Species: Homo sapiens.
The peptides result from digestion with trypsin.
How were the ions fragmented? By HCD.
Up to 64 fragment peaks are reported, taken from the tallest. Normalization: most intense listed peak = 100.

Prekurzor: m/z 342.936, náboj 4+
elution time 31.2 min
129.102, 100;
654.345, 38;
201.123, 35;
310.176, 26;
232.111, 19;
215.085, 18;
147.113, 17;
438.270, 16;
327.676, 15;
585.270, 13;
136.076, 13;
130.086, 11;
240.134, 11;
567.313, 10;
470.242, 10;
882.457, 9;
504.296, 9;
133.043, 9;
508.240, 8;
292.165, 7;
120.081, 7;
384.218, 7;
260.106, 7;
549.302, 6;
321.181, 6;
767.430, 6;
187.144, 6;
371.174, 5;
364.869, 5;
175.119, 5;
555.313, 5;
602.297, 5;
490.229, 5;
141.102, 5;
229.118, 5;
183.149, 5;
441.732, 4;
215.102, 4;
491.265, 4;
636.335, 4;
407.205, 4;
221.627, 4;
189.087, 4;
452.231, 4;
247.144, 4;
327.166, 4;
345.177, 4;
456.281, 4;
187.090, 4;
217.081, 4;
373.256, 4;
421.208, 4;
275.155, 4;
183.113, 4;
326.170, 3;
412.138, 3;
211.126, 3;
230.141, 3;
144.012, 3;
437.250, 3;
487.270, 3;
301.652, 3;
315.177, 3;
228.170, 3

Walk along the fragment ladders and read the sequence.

Taking the precursor at m/z 342.936 with its charge of 4+, we get a neutral mass of 1367.715 Da.

Stepping through the y ions from the C-terminus, beginning from water plus a proton (19.018):
y1 147.113: +128.095 = K
y2 310.176: +163.063 = Y
y3 438.270: +128.094 = K
y4 567.313: +129.043 = E
y5 654.345: +87.032 = S
y6 767.430: +113.085 = L/I
y7 882.457: +115.027 = D
How far from the last y ion to MH+? 486.27 = residues not identified by this step

The b series is read from the N-terminus and starts from a proton (1.007):
b2 260.106: +259.099 = maybe C(+57.02) + V, or M + Q; order not shown
b4 487.270: +227.164 = maybe K + V; order not shown
b5 602.297: +115.027 = D

So far the sequence reads [259.099][227.164]DLSEKYK, with masses in place of the unread parts. Leu and Ile weigh the same, so both are written L.

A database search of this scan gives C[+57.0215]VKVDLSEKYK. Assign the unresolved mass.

C[+57.0215]V weighs 259.099, for the gap of 259.099.
KV weighs 227.163, for the gap of 227.164.
Peptide mass: 1367.712 Da (calculated).

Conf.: almost certain, 99%
Ion assignments:
- 147.113: y1
- 310.176: y2
- 438.270: y3
- 567.313: y4
- 654.345: y5
- 327.676: y5++
- 767.430: y6
- 384.218: y6++
- 882.457: y7
- 441.732: y7++
- 491.265: y8++
- 555.313: y9++
- 260.106: b2
- 487.270: b4
- 602.297: b5
- 301.652: b5++
- 129.102: y1-H2O
- 130.086: y1-NH3
- 292.165: y2-H2O
- 211.126: y3-NH3++
- 549.302: y4-H2O
- 275.155: y4-H2O++
- 636.335: y5-H2O
- 371.174: b3-NH3
- 470.242: b4-NH3
- 585.270: b5-NH3
- 133.043: a1
- 232.111: a2
- 183.113: internal LS-H2O
- 189.087: internal SE-CO
- 201.123: internal LS
- 215.102: internal VD
- 217.081: internal SE
- 228.170: internal VK
- 229.118: internal DL
- 327.166: internal SEK-H2O
- 345.177: internal SEK
- 421.208: internal EKY
- 456.281: internal KVDL
- 508.240: internal SEKY
- 136.076: Y immonium